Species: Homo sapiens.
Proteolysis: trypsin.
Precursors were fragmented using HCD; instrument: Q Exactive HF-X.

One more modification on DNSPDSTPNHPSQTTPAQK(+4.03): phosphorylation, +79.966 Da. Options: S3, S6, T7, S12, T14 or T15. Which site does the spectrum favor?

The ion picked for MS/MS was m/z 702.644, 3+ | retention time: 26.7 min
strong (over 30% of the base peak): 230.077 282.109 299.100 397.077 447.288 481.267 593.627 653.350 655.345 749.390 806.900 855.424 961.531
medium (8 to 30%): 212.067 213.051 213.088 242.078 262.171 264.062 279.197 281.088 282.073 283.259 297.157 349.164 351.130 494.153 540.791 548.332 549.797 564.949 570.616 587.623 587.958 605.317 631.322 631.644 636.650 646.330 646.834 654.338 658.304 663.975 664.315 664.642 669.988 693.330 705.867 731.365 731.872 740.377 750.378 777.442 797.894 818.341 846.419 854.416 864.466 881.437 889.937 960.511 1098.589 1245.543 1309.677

Putting the modification on S3 matches y14++ at 749.390, y15++ at 806.900 and y16++ at 855.424; putting it on S6 does not. With the modification on S3 there is a fit to y14++ at 749.390, y15++ at 806.900 and y16++ at 855.424; with it on T7 there is not. With the modification on S3 there is a fit to y12++ at 655.345, y16++ at 855.424 and y9 at 961.531; with it on S12 there is not. The modification is on S3: DNS(+79.97)PDSTPNHPSQTTPAQK(+4.03).

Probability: 0.98
Fragment annotation: 655.345: y12++ | 961.531: y9 | 855.424: y16++ | 749.390: y14++ | 447.288: y4 | 230.077: b2 | 299.100: b3-H3PO4 | 481.267: y9++ | 806.900: y15++ | 397.077: b3 | 570.616: y16+++ | 705.867: y13++ | 213.051: b2-NH3 | 297.157: PAQ internal | 212.067: b2-H2O | 889.937: y17-H3PO4++ | 349.164: PNH internal | 549.797: y10++ | 864.466: y8 | 740.377: y14-H2O++ | 846.419: y16-H2O++ | 669.988: prec-H3PO4+++ | 646.834: y12-NH3++ | 262.171: y2-NH3 | 279.197: y2 | 797.894: y15-H2O++ | 213.088: PD internal | 1098.589: y10 | 548.332: y5 | 777.442: y7 | 1309.677: y12 | 540.791: y10-H2O++